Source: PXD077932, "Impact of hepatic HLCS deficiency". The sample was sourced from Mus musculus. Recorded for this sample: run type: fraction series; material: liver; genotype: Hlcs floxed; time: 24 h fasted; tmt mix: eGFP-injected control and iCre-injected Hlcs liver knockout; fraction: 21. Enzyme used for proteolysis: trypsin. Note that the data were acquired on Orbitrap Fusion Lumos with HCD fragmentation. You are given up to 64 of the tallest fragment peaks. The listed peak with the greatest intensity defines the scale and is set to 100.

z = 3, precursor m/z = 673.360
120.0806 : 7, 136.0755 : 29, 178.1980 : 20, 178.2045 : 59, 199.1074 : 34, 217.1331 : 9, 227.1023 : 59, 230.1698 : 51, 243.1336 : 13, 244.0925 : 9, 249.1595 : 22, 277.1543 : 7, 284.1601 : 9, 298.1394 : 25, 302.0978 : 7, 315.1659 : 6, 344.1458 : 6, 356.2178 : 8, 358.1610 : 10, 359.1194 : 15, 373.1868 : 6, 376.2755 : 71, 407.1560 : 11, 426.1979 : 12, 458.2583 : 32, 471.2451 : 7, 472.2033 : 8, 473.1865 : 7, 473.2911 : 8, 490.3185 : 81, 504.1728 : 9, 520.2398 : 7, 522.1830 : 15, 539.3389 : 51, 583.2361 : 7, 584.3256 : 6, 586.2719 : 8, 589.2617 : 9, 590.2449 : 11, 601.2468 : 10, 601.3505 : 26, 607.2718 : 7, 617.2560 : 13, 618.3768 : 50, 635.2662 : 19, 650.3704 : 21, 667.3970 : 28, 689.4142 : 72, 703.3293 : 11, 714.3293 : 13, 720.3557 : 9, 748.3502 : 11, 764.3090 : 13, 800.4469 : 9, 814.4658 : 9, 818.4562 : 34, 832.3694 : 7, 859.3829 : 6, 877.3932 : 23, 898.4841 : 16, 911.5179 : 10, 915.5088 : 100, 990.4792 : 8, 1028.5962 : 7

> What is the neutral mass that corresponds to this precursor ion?
2017.058 Da, where the mass equals 3 times (m/z − 1.00728).

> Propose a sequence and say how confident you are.
IYGADDIELLPEAQNK(tmt)
Probability correct: 99%
Close rivals: none found

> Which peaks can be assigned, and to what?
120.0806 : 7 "n/a", 136.0755 : 29 "imm Y", 178.1980 : 20 "n/a", 178.2045 : 59 "n/a", 199.1074 : 34 "internal-PE-CO", 217.1331 : 9 "n/a", 227.1023 : 59 "internal-PE", 230.1698 : 51 "cleaved tag", 243.1336 : 13 "internal-IE", 244.0925 : 9 "internal-GAD", 249.1595 : 22 "a2", 277.1543 : 7 "b2", 284.1601 : 9 "n/a", 298.1394 : 25 "internal-PEA", 302.0978 : 7 "internal-ADD", 315.1659 : 6 "n/a", 344.1458 : 6 "internal-DDI", 356.2178 : 8 "internal-IEL", 358.1610 : 10 "internal-DIE", 359.1194 : 15 "internal-GADD", 373.1868 : 6 "n/a", 376.2755 : 71 "y1", 407.1560 : 11 "internal-YGAD", 426.1979 : 12 "internal-PEAQ", 458.2583 : 32 "y6++", 471.2451 : 7 "internal-DIEL", 472.2033 : 8 "n/a", 473.1865 : 7 "internal-DDIE", 473.2911 : 8 "y2-NH3", 490.3185 : 81 "y2", 504.1728 : 9 "n/a", 520.2398 : 7 "b5", 522.1830 : 15 "n/a", 539.3389 : 51 "n/a", 583.2361 : 7 "n/a", 584.3256 : 6 "n/a", 586.2719 : 8 "n/a", 589.2617 : 9 "n/a", 590.2449 : 11 "n/a", 601.2468 : 10 "n/a", 601.3505 : 26 "y3-NH3", 607.2718 : 7 "a6", 617.2560 : 13 "b6-H2O", 618.3768 : 50 "y3", 635.2662 : 19 "b6", 650.3704 : 21 "n/a", 667.3970 : 28 "n/a", 689.4142 : 72 "y4", 703.3293 : 11 "n/a", 714.3293 : 13 "n/a", 720.3557 : 9 "a7", 748.3502 : 11 "b7", 764.3090 : 13 "n/a", 800.4469 : 9 "y5-H2O", 814.4658 : 9 "n/a", 818.4562 : 34 "y5", 832.3694 : 7 "n/a", 859.3829 : 6 "b8-H2O", 877.3932 : 23 "b8", 898.4841 : 16 "y6-NH3", 911.5179 : 10 "n/a", 915.5088 : 100 "y6", 990.4792 : 8 "b9", 1028.5962 : 7 "y7"

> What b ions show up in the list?
b2, b5, b6, b7, b8 and b9.

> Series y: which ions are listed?
y1, y2, y3, y4, y5, y6 and y7.

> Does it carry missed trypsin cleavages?
No missed cleavages.